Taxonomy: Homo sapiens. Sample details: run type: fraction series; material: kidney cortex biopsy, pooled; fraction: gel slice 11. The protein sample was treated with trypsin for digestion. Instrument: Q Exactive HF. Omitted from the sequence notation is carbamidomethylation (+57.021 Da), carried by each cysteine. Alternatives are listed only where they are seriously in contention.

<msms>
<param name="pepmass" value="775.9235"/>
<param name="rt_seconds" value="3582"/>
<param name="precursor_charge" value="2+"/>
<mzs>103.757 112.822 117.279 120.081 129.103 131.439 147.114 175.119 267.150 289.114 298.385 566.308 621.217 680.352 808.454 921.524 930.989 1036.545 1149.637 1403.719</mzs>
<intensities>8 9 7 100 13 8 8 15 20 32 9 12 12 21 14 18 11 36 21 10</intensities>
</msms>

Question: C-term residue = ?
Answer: That is arginine (R).

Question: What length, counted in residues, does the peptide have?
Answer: A total of 13 residues.

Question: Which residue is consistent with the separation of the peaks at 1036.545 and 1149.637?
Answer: gap=113.092; residue=leucine or isoleucine (L/I); residue mass=113.084

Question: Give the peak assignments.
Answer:
  120.081 imm. F
  175.119 y_1
  289.114 b_3
  566.308 y_4
  680.352 y_5
  808.454 y_6
  921.524 y_7
  1036.545 y_8
  1149.637 y_9

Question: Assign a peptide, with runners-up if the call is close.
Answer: SSNLLDLKNPFFR
P(correct): 0.99